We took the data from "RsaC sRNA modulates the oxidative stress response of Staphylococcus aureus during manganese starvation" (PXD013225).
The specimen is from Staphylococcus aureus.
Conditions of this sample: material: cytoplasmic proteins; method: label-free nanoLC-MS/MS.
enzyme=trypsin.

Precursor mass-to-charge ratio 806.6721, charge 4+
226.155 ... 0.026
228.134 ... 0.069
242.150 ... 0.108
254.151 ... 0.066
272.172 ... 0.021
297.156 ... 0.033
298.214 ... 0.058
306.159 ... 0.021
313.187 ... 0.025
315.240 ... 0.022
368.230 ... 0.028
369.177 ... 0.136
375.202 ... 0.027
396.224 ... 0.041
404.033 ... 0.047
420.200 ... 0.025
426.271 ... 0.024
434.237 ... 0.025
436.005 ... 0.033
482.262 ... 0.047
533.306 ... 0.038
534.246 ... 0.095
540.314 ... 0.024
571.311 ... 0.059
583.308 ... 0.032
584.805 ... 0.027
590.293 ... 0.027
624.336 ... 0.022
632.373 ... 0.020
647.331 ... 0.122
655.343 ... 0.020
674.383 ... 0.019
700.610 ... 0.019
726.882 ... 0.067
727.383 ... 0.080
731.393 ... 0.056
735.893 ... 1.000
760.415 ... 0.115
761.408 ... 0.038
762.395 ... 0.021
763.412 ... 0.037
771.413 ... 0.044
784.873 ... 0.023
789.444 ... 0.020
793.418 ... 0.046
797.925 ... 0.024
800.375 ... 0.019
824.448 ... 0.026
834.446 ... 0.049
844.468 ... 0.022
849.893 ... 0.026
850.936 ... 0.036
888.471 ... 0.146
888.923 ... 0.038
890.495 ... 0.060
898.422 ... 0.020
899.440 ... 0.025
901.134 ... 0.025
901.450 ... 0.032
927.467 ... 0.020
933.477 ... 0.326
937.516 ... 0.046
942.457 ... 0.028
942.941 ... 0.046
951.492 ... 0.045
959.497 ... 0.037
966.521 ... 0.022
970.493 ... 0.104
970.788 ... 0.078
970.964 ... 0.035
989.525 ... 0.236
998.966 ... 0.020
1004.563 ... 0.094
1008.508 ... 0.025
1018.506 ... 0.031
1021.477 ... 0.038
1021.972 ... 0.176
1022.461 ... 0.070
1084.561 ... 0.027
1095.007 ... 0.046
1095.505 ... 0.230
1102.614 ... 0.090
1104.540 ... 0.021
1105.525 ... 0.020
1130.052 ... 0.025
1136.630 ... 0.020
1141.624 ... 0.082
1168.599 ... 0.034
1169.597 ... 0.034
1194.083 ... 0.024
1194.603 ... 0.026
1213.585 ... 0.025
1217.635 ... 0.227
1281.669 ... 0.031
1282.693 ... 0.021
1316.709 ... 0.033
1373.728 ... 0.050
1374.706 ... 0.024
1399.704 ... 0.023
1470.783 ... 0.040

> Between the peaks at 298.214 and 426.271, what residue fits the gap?
The difference is 128.057, which corresponds to glutamine (Q), residue mass 128.059.

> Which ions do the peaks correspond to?
434.237 [y4] | 533.306 [y5] | 632.373 [y6] | 763.412 [y7] | 834.446 [y8] | 1004.563 [y10] | 1141.624 [y11] | 571.311 [y11^2+] | 793.418 [y15^2+] | 850.936 [y16^2+] | 1008.508 [y19^2+] | 1130.052 [y21^2+] | 1194.083 [y22^2+] | 901.134 [y26^3+] | 1399.704 [y27^2+] | 933.477 [y27^3+] | 298.214 [b3] | 426.271 [b4] | 762.395 [b15^2+]

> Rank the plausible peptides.
AIIQPGGSIKDQDSIDMANKHGIAMVVTGTR
How sure: almost certain
Alternative assignments: none close

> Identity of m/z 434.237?
The annotation at m/z 434.237 is y4, which stands for the last 4 residues (TGTR), charge 1+.

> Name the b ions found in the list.
b3, b4 and b15.

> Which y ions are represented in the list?
y4, y5, y6, y7, y8, y10, y11, y15, y16, y19, y21, y22, y26 and y27.